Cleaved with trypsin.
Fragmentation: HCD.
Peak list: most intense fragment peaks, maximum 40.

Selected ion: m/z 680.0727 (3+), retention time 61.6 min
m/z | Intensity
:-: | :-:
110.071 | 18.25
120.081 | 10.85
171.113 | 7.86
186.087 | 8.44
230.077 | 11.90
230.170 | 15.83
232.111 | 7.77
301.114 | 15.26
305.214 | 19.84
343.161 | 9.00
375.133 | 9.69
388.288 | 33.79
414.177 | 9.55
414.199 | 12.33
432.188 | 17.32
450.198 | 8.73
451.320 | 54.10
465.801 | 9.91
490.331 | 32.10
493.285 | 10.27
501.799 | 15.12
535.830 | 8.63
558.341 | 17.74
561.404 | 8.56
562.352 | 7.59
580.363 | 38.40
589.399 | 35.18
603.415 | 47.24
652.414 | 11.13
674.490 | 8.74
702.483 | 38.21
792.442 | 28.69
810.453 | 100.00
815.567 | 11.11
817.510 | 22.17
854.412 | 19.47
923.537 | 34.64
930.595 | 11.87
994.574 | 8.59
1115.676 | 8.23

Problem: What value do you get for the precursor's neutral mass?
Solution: In daltons, 2037.196, from (m/z − 1.00728) × 3.

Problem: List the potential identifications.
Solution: IGK(tmtpro)VLDNAIETEK(tmtpro) (prob. 0.99)

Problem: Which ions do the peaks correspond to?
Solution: 171.113 b2 | 186.087 int NA | 230.077 int DN | 301.114 int DNA | 305.214 intact tag | 343.161 int LDN | 414.199 int LDNA | 451.320 y1 | 465.801 b6^2+ | 490.331 int GK(tmtpro) | 558.341 b8^2+ | 562.352 y2-18 | 580.363 y2 | 589.399 int GK(tmtpro)V | 603.415 b3 | 674.490 a4 | 702.483 b4 | 792.442 y4-18 | 810.453 y4 | 815.567 b5 | 923.537 y5 | 930.595 b6 | 994.574 y6 | 1115.676 b8

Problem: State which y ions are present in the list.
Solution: y1, y2, y4, y5 and y6.

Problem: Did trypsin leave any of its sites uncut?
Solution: n = 1; after K3.

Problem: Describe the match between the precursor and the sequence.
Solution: Calculated m/z 680.0728 implies an error of -0.2 ppm.

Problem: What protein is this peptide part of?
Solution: Spectrin beta chain, non-erythrocytic 1 (Sptbn1, Q62261, Mus musculus), residues 290 to 302.